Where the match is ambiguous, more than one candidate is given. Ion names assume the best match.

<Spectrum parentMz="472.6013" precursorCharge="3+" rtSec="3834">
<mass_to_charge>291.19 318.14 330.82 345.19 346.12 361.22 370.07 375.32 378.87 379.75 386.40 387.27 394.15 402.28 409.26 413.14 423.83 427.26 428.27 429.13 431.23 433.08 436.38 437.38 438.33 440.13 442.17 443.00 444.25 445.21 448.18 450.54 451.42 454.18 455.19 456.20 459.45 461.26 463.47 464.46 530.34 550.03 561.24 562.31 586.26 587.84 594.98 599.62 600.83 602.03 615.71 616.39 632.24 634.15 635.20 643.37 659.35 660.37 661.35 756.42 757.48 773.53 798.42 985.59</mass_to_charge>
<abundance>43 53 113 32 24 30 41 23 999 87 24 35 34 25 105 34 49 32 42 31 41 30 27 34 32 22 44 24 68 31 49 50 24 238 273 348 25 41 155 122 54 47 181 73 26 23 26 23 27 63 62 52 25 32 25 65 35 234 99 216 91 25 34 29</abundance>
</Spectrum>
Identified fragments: 318.14 [y3]; 530.34 [y5]; 659.35 [y6]; 756.42 [y7]; 378.87 [y7^2+]; 428.27 [y8^2+]; 448.18 [b4]; 561.24 [b5]; 660.37 [b6]; 330.82 [b6^2+]; 985.59 [b9]; 562.31 [b5 isotope]; 661.35 [b6 isotope]
Assignment: NAYVIVPEVLGNK [99%]
PTMs: none | Elemental formula: C65H106N16O19 | Mass error: +0.0 ppm | Intensity explained: 43% | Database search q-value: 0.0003 | Stretches of unproven order: N1-V4, G11-K13

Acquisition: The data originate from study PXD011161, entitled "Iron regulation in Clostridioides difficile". This one is from Clostridioides difficile 050-P50-2011. Experimental condition: material: cells (cytoplasmic proteome); genotype: wild type; treatment: high iron; dose: 15 µM iron; time: exponential growth phase; medium: Clostridium difficile minimal medium (CDMM). The protein sample was treated with trypsin for digestion. Fragmentation: CID; instrument: LTQ Orbitrap Elite. Fragments were measured at unit resolution, so match them within 0.5 m/z.